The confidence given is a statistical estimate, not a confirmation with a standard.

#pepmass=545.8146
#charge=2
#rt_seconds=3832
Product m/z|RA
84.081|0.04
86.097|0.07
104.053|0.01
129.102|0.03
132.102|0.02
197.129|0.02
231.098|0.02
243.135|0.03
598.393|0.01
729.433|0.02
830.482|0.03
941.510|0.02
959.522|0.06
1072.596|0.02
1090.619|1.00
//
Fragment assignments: [(132.102, "y1 +I"), (598.393, "b5"), (729.433, "b6 +M"), (830.482, "b7 +T"), (959.522, "b8 +E"), (243.135, "y2-18"), (941.510, "b8-18"), (1090.619, "parent"), (84.081, "imm K-17"), (86.097, "imm L/I"), (104.053, "imm M")]
Matches: {"KLKDIMTEI": "99%"}
Modifications: none
Chemical formula: C48H87N11O15S
Bonds covered: 4 of 8
From protein: Sentrin-specific protease 7 (SENP7, Q9BQF6)
Species: Homo sapiens
Neutral mass: 1089.615 Da
Residues the ladder does not order: K1-I5

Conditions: Material from Homo sapiens was analysed. Keep in mind that nobody digested this sample with a protease before measuring it. Spectra from Orbitrap Fusion.